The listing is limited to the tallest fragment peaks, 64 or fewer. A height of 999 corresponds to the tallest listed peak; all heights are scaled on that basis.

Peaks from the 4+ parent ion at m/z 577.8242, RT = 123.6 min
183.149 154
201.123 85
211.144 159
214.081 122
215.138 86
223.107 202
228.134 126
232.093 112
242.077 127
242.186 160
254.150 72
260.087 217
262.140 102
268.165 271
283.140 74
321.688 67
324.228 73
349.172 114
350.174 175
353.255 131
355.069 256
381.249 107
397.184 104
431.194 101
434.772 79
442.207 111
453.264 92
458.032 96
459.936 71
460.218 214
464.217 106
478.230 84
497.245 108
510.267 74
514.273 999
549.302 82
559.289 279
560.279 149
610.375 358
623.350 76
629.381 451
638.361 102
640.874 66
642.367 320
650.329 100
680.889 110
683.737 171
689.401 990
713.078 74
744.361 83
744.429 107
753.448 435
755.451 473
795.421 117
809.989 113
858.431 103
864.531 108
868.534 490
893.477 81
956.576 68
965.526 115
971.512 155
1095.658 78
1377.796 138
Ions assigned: 514.27 y4, 642.37 y5, 321.69 y5^2, 755.45 y6, 868.53 y7, 434.77 y7^2, 1095.66 y9, 640.87 y11^2, 1377.80 y12, 689.40 y12^2, 459.94 y12^3, 753.45 y13^2, 809.99 y14^2, 610.38 y16^3, 629.38 y17^3, 683.74 y18^3, 260.09 b3, 497.25 y4-NH3, 680.89 y12-NH3^2, 242.08 b3-H2O, 232.09 a3, 183.15 int. PL-CO, 211.14 int. PL, 228.13 int. NI, 242.19 int. LK, 268.17 int. GPL, 283.14 int. PGQ, 324.23 int. PLL, 381.25 int. GPLL, 397.18 int. PGQN, 510.27 int. PGQNI, 623.35 int. PGQNIL
Best candidate: DGSYGPLLKPGQNILLKPQNR 99%
PTMs: none; Calculated mass: 2307.2699 Da; Explained intensity: 66%; Cleavages seen: 12 of 20; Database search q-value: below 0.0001; Species: Chlorobaculum tepidum; Order taken from the database: D1-S3, P6-L7, G11-Q12, N13-I14, P18-R21

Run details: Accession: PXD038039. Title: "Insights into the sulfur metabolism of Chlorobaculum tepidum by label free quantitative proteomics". The origin of the sample is Chlorobaculum tepidum TLS. Sample conditions: material: whole cell lysate; time: 20 hours post incubation. enzyme=trypsin. Fragmentation was carried out by HCD.